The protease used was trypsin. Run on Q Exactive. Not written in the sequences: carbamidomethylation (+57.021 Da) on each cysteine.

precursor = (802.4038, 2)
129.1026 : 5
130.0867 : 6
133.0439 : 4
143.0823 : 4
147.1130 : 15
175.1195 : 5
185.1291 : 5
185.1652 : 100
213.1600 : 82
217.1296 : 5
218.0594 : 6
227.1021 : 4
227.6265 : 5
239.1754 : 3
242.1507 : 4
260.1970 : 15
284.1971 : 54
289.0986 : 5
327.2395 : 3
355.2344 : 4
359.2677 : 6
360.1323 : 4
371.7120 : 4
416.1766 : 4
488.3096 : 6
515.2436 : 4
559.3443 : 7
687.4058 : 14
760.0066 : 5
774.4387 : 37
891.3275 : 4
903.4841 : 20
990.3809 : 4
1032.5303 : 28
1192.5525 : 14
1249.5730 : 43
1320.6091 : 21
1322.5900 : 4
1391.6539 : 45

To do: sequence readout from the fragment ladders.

The precursor appears at m/z 802.4038 with charge 2+; its neutral mass is 1602.793 Da.

y ions: C-terminus first, starting mass water plus a proton (19.018):
y1 147.1130: +128.0952 = K
y2 260.1970: +113.0840 = L/I
y3 359.2677: +99.0707 = V
y4 488.3096: +129.0419 = E
y5 559.3443: +71.0347 = A
y ion 687.4058: +128.0615 = perhaps Q, or A + G (order unknown)
y ion 774.4387: +87.0329 = S
y ion 903.4841: +129.0454 = E
y ion 1032.5303: +129.0462 = E
y ion 1192.5525: +160.0222 = C(+57.02)
y ion 1249.5730: +57.0205 = G
y ion 1320.6091: +71.0361 = A
y ion 1391.6539: +71.0448 = A
Between the last y ion and the whole peptide (MH+): 212.15 = perhaps L/I + V (order unknown)

b ladder (N-terminus first), start = proton (1.007):
b2 213.1600: +212.1527 = perhaps L/I + V (order unknown)
b3 284.1971: +71.0371 = A
b4 355.2344: +71.0373 = A

Result: (212.1527 Da)AAGCEES(128.0615 Da)AEVLK, incomplete where a mass is shown. L is written for L/I.

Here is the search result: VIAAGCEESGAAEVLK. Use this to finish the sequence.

Gap 212.1527 -> VI (212.152)
Gap 128.0615 -> GA (128.059)
The whole peptide comes to 1602.792 Da, against 1602.793 measured.

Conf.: 99%
What each peak is: 147.1130 [y1]; 260.1970 [y2]; 359.2677 [y3]; 488.3096 [y4]; 559.3443 [y5]; 687.4058 [y7]; 774.4387 [y8]; 903.4841 [y9]; 1032.5303 [y10]; 1192.5525 [y11]; 1249.5730 [y12]; 1320.6091 [y13]; 1391.6539 [y14]; 213.1600 [b2]; 284.1971 [b3]; 355.2344 [b4]; 129.1026 [y1-H2O]; 130.0867 [y1-NH3]; 185.1652 [a2]; 327.2395 [a4]; 143.0823 [internal AA]; 185.1291 [internal IA]; 218.0594 [internal GC]; 289.0986 [internal AGC]; 360.1323 [internal AAGC]; 133.0439 [imm. C(cam)]